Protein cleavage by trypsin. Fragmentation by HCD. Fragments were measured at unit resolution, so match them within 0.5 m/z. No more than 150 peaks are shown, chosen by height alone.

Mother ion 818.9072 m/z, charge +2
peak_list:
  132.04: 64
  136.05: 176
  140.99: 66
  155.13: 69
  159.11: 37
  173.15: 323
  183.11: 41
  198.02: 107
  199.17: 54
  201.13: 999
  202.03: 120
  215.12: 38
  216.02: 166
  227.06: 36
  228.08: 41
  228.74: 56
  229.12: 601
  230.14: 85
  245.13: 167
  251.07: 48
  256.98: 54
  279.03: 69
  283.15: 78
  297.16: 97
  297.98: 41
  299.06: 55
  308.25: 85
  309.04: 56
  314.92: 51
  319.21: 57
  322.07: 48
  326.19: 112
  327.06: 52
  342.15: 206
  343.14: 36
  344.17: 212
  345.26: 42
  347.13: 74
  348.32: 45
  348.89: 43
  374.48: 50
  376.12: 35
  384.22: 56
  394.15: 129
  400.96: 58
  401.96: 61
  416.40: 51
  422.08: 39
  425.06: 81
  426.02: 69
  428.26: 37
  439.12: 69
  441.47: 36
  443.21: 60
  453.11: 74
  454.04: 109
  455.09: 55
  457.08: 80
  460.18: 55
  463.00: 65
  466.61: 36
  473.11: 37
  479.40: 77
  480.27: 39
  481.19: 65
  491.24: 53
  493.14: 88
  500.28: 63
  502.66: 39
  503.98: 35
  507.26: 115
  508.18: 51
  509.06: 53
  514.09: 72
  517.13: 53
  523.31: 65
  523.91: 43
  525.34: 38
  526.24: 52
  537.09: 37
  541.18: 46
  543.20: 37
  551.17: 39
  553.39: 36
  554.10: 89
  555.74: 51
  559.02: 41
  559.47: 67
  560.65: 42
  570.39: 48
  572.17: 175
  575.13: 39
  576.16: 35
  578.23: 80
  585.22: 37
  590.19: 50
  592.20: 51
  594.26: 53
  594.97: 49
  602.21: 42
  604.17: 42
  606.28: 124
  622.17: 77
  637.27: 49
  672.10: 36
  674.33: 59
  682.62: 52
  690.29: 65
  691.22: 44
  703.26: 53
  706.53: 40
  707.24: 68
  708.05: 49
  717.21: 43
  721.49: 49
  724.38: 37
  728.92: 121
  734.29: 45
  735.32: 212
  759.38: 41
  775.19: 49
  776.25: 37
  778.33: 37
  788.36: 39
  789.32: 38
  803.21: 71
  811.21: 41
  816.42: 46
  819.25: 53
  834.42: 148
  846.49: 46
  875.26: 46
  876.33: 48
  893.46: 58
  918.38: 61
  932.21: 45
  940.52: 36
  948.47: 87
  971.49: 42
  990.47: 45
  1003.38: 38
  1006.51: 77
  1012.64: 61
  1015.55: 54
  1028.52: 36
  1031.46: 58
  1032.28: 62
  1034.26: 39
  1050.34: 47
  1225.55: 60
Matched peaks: 132.04 is y1 | 136.05 is imm. Y | 201.13 is a2 | 229.12 is b2 | 245.13 is y2 | 342.15 is b3 | 572.17 is b5 | 735.32 is b6 | 816.42 is b7-H2O | 834.42 is b7 | 948.47 is b8 | 1031.46 is b9-H2O
Plausible peptides:
#1 DLLDDYVNTQGASLL	99%
PTMs: none | Error: +0.4 ppm | Intensity explained: 26% | Measured neutral mass: 1635.800 Da | Order not fixed by the main ion series: D1-L2, T9-S13